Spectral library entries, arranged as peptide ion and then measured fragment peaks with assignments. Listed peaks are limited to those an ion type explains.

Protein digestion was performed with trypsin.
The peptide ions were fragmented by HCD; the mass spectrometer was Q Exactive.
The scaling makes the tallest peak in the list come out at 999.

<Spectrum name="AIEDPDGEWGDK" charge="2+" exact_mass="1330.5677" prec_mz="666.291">
<mz>102.06 129.10 130.09 147.11 157.13 159.09 185.09 185.13 213.09 215.14 217.08 227.07 243.13 245.08 262.14 270.11 286.18 314.17 319.16 358.16 359.14 399.15 429.20 452.20 505.24 585.23 634.28 691.30 806.33 885.37 903.38 1018.41 1019.41 1129.44 1130.45 1147.45 1148.46</mz>
<intensity>67 75 29 61 999 46 24 516 55 45 28 51 46 48 43 28 11 34 85 37 16 69 24 134 159 24 13 118 58 27 319 64 68 25 27 59 62</intensity>
<ion>"imm(E)" "y1-18" "y1-17" "y1" "a2" "imm(W)" "int DP-28" "b2" "int DP" "int IE-28" "int ED-28" "int ED-18" "int IE" "int ED" "y2" "int PDG" "a3" "b3" "y3" "int IED" "int WGD" "int PDGE" "b4" "y8^2" "y4" "int PDGEW" "y5" "y6" "y7" "y8-18" "y8" "y9" "y9+i" "y10-18" "y10-18+i" "y10" "y10+i"</ion>
</Spectrum>
Probability correct: 99%

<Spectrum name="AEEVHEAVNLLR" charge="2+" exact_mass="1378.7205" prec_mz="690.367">
<mz>102.06 110.07 158.09 173.09 175.12 201.09 209.14 237.13 239.11 249.10 259.09 267.11 271.18 288.20 330.13 366.18 401.20 401.29 429.20 437.21 476.27 515.33 525.81 538.26 566.26 581.32 581.82 590.33 614.40 654.85 681.36 685.43 695.30 766.33 796.47 814.48 865.40 951.54 979.45 1050.61 1092.53 1179.65</mz>
<intensity>144 749 50 348 378 900 39 131 73 45 59 193 55 67 712 123 55 41 46 47 999 167 199 131 180 68 79 109 198 42 89 654 158 66 66 832 41 837 39 138 56 71</intensity>
<ion>"imm(E)" "imm(H)" "y1-17" "a2" "y1" "b2" "int VH-28" "int VH" "int HE-28" "int HE-18" "int EE" "int HE" "y2-17" "y2" "b3" "int EVH" "a4" "y3" "b4" "int VHEA" "y8^2" "y4" "y9^2" "a5" "b5" "y10-18^2" "y10-18^2+i" "y10^2" "y5" "y11^2" "p-18^2" "y6" "b6" "b7" "y7-18" "y7" "b8" "y8" "b9" "y9" "b10" "y10"</ion>
</Spectrum>
Probability correct: 99%

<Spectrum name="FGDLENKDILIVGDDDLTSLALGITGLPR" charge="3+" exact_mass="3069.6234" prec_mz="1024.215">
<mz>227.17 229.12 231.06 255.14 272.17 288.08 320.12 342.20 344.14 346.09 385.26 387.15 403.11 442.28 543.32 562.25 573.29 629.84 656.41 676.29 713.43 804.39 826.51 880.42 897.55 901.40 919.41 1010.63 1015.48 1032.50 1097.67 1128.56 1145.58 1198.72 1241.64 1258.67 1311.80 1357.74 1426.82 1541.85 1542.85 1656.88 1713.90 1812.97 1813.97</mz>
<intensity>52 39 31 190 437 40 111 37 29 45 69 49 146 263 397 55 55 51 224 40 999 63 554 44 687 30 127 223 44 260 410 57 351 405 47 276 78 142 57 35 45 37 150 53 68</intensity>
<ion>"int IL" "int DL" "int DD" "y2-17" "y2" "int GDD" "b3" "int DIL" "int DDL" "int DDD" "y3" "int VGDD" "int GDDD" "y4" "y5" "b5" "b10^2" "b11^2" "y6" "b6" "y7" "b7" "y8" "b16^2" "y9" "b8-18" "b8" "y10" "b9-17" "b9" "y11" "b10-17" "b10" "y12" "b11-17" "b11" "y13" "b12" "y14" "y15" "y15+i" "y16" "y17" "y18" "y18+i"</ion>
</Spectrum>
Probability correct: 99%

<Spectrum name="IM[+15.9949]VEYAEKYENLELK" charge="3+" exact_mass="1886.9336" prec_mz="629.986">
<mz>130.09 136.08 147.11 197.13 260.20 261.13 371.23 376.15 389.24 392.18 616.37 618.83 700.36 700.86 745.41 755.88 764.88 814.41 855.93 887.93 908.47 1036.57 1165.61 1236.64</mz>
<intensity>514 895 999 366 943 946 229 349 227 208 334 195 290 367 391 210 380 744 345 334 802 362 320 223</intensity>
<ion>"y1-17" "imm(Y)" "y1" "b2-64" "y2" "b2" "y3-18" "int M[+15.9949]VE" "y3" "int VEY" "y5" "y10^2" "y11^2" "y11^2+i" "y6" "y12-18^2" "y12^2" "y13^2" "y14-64^2" "y14^2" "y7" "y8" "y9" "y10"</ion>
</Spectrum>
Probability correct: 99%

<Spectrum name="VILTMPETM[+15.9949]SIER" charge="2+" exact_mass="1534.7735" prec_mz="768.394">
<mz>175.12 185.16 187.14 197.13 199.11 199.18 201.12 205.10 213.16 215.14 227.10 227.18 233.10 310.21 326.24 328.22 409.28 427.29 457.73 480.73 489.73 504.28 555.25 688.36 752.36 881.40 914.46 978.45 1045.50 1109.50 1146.54 1210.54 1259.63 1323.63</mz>
<intensity>205 935 98 115 43 46 65 42 999 204 49 49 50 126 175 70 283 163 40 40 286 37 68 72 101 43 914 941 172 155 250 198 159 114</intensity>
<ion>"y1" "a2" "int LT-28" "int LT-18" "int PE-28" "int IL-28" "int SI" "int TM-28" "b2" "int LT" "int PE" "int IL" "int TM" "int ILT-18" "b3" "int ILT" "b4-18" "b4" "y8-64^2" "y8-18^2" "y8^2" "y4" "y9^2" "y6-64" "y6" "y7" "y8-64" "y8" "y9-64" "y9" "y10-64" "y10" "y11-64" "y11"</ion>
</Spectrum>
Probability correct: 99%

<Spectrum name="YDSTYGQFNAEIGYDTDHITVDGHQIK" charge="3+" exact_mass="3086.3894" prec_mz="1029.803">
<mz>221.09 237.12 251.10 262.12 265.12 279.10 315.13 323.15 333.16 348.12 349.15 366.13 370.24 371.23 388.25 438.17 449.17 462.20 467.18 574.31 582.34 602.25 612.23 630.24 697.36 796.43 849.91 897.48 906.45 970.97 971.47 1006.49 1010.56 1055.00 1063.51 1064.01 1137.04 1137.55 1147.62 1221.08 1229.58 1230.09 1311.12 1363.70 1478.72 1641.78 1681.79 1698.81 1811.89 1812.89</mz>
<intensity>117 240 408 173 119 999 219 168 218 313 270 256 170 193 219 123 621 171 167 132 908 169 128 126 437 190 462 774 263 165 220 240 287 141 243 365 314 542 388 171 336 600 169 246 215 125 131 574 196 247</intensity>
<ion>"int YG" "int TY-28" "a2" "int FN" "int TY" "b2" "int NAE" "int GHQ" "int GQF" "b3-18" "int YGQ" "b3" "y3-18" "y3-17" "y3" "int DGHQ" "b4-18" "int FNAE" "b4" "y10^2" "y5" "a5" "b5-18" "b5" "y6" "y7" "y15^2" "y8" "y16^2" "y17^2" "y17^2+i" "y18^2" "y9" "y19-17^2" "y19^2" "y19^2+i" "y20^2" "y20^2+i" "y10" "y22-17^2" "y22^2" "y22^2+i" "y23^2" "y12" "y13" "y14" "y15-17" "y15" "y16" "y16+i"</ion>
</Spectrum>
Probability correct: 99%